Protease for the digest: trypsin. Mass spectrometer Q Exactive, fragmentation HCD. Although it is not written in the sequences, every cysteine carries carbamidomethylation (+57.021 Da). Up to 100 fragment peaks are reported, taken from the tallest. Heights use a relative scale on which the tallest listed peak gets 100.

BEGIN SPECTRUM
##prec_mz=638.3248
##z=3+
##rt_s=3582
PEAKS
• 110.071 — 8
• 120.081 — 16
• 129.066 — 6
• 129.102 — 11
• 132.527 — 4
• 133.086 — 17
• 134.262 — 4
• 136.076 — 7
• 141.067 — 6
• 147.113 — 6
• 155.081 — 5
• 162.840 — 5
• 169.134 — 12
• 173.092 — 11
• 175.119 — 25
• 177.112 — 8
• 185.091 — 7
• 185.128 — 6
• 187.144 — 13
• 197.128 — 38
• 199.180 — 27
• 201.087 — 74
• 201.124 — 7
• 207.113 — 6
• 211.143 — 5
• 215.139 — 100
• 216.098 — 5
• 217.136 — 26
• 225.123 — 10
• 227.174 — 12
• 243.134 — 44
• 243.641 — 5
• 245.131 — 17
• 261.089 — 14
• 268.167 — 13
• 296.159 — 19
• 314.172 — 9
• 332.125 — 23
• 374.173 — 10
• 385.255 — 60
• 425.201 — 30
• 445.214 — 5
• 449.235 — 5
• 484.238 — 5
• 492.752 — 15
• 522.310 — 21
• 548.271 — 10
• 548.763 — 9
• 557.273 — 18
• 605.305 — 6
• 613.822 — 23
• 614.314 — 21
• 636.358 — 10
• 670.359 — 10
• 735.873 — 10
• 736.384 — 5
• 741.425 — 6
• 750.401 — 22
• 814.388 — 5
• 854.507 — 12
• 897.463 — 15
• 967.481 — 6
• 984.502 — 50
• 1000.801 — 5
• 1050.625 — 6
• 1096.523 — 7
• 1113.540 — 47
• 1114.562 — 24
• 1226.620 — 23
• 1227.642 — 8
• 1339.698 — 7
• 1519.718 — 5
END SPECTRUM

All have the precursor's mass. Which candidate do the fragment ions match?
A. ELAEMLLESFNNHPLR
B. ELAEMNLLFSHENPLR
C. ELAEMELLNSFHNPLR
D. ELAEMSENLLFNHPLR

A

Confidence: near certain, 99%
Annotated peaks: {"y(1)": 175.119, "y(3)": 385.255, "y(4)": 522.310, "y(5)": 636.358, "y(6)": 750.401, "y(7)": 897.463, "y(7)++": 449.235, "y(8)": 984.502, "y(8)++": 492.752, "y(9)": 1113.540, "y(9)++": 557.273, "y(10)": 1226.620, "y(10)++": 613.822, "y(11)": 1339.698, "y(11)++": 670.359, "y(12)++": 735.873, "b(2)": 243.134, "b(3)": 314.172, "y(8)-NH3": 967.481, "y(8)-NH3++": 484.238, "y(9)-NH3": 1096.523, "y(9)-H2O++": 548.271, "y(9)-NH3++": 548.763, "y(10)-NH3++": 605.305, "b(2)-H2O": 225.123, "b(3)-H2O": 296.159, "b(4)-H2O": 425.201, "a(2)": 215.139, "internal-AE-CO": 173.092, "internal-LA": 185.128, "internal-LL-CO": 199.180, "internal-AE": 201.087, "internal-PL": 211.143, "internal-ML-CO": 217.136, "internal-LL": 227.174, "internal-ML": 245.131, "internal-EM": 261.089, "internal-AEM": 332.125, "internal-EML": 374.173, "internal-LAEM": 445.214, "imm(H)": 110.071, "imm(F)": 120.081}